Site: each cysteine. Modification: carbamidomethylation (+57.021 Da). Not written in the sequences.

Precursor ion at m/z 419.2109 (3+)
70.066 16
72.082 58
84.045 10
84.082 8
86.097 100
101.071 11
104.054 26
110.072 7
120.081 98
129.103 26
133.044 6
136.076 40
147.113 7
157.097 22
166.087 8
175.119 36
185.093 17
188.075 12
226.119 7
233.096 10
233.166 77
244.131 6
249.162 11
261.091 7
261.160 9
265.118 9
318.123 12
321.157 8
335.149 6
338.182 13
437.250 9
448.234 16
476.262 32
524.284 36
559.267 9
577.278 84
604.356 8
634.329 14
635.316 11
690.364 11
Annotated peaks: 175.119 y1 +R; 476.262 y4 +PGF; 604.356 y5 +K; 261.091 b2 +ME; 233.096 a2; 244.131 int(DK); 70.066 immonium P; 84.045 immonium E-H2O; 84.082 immonium K-NH3; 86.097 immonium L/I; 104.054 immonium M; 120.081 immonium F; 136.076 immonium Y
Proposed sequence: MEYLDKPGFR
P(correct): 90%
Modifications: none | Formula: C57H86N14O16S | Theoretical neutral mass: 1254.6067 Da | Protein match: Nucleosome assembly protein (SMACR_04506, A0A8S9A309) | Measured neutral mass: 1254.611 Da | Residues the ladder does not order: M1-E2, Y3-D5, P7-F9

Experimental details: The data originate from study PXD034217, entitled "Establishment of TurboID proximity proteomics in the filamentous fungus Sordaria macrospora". Taxon: Sordaria macrospora. Protein digestion was performed with trypsin. Instrument = Q Exactive HF. Where isotope peaks gave a fragment's charge, it was converted to its singly charged m/z.